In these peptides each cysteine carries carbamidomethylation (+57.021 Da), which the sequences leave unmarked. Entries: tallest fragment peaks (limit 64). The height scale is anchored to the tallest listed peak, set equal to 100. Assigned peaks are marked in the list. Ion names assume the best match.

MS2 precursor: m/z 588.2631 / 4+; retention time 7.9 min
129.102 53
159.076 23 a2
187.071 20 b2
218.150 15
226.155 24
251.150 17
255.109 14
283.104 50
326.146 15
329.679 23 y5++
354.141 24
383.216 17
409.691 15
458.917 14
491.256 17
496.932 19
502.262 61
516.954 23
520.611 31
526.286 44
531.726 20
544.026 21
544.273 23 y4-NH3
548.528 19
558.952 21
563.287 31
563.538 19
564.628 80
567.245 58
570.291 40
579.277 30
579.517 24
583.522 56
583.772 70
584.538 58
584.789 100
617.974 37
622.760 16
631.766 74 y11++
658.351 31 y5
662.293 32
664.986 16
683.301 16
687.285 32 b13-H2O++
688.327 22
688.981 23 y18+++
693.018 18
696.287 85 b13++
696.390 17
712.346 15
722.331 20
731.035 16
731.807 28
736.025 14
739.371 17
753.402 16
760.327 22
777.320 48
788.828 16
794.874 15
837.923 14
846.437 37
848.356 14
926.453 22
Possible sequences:
1. DAVETNEKSNDSTDGEPEEKR (0.90)
Calculated mass: 2349.0204 Da | Share of listed intensity explained: 17% | Backbone bonds with an ion: 5 of 20 | Protein match: B-TFIID TATA-box binding protein associated factor 1 (Btaf1, E9QAE3) | Protein positions: 225-245 | Precursor neutral mass: 2349.023 Da | Residues the ladder does not order: D1-A2, E4-N10, D11-T13, D14-E16, P17-R21

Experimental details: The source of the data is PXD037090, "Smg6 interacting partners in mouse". The sample was prepared from Mus musculus. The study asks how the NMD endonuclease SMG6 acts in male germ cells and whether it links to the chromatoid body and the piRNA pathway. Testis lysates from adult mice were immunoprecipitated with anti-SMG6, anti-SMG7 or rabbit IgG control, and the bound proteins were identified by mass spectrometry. The proteins had been digested by trypsin. Acquisition: HCD on LTQ Orbitrap Elite.